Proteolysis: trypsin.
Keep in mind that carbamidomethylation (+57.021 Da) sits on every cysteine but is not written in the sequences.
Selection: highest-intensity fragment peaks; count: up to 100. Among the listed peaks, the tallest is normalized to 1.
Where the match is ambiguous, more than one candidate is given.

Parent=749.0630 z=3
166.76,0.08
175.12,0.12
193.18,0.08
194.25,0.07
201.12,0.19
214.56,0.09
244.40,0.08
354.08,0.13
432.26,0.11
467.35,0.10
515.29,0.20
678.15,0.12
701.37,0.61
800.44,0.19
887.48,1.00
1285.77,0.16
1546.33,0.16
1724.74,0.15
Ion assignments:
* 887.48 = y8
* 701.37 = y6
* 515.29 = y5
* 800.44 = y7
* 201.12 = int(LS)
* 175.12 = y1
Best match: LPSKEELMGM(ox)LLSVWTAPAR - weak; else LPSKEELM(ox)GMLLSVWTAPAR - very weak
The doubt is over which residue is modified.
Source protein: Large ribosomal subunit protein uL10 (rplJ, P56036)